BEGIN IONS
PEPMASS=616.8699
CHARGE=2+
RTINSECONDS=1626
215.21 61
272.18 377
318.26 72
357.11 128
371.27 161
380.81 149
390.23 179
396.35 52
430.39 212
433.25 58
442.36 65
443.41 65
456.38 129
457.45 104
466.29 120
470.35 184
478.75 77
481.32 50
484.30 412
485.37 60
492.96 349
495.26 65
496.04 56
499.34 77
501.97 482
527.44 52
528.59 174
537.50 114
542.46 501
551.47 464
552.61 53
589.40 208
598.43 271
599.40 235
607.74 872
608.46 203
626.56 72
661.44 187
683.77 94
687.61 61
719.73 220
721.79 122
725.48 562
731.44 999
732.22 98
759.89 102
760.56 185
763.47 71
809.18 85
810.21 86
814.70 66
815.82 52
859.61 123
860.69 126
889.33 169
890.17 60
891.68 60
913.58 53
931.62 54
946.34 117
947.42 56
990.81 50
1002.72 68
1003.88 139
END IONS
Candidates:
1) EIVKHPGAVAVL (secure)
PTMs: none
Calculated monoisotopic mass: 1231.7289 Da
Share of listed intensity explained: 26%
Backbone bonds with an ion: 6 of 11
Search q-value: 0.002
Protein: ADP-ribose pyrophosphatase (nudF, P54570)
Protein positions: 38-49
Organism: Bacillus subtilis
Neutral mass: 1231.725 Da
Order not fixed by the main ion series: E1-V3, P6-V9
Annotation: [(215.21, "a2"), (442.36, "a4"), (466.29, "b9++"), (470.35, "b4"), (501.97, "b10++"), (551.47, "b11++"), (589.40, "b5-H2O"), (607.74, "precursor-H2O++"), (626.56, "y7"), (763.47, "y8"), (891.68, "y9"), (913.58, "b9-H2O"), (931.62, "b9"), (1002.72, "b10")]

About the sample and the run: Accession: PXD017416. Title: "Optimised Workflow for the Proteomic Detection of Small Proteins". The sample was obtained from Bacillus subtilis subsp. subtilis str. 168. The sample: strain: 168 trp+; material: cells (intracellular proteins); extract: Arg-C digest; method: LTQ Orbitrap Elite, CID. Fragmentation type: CID. MS2 resolution: low (0.5 m/z tolerance).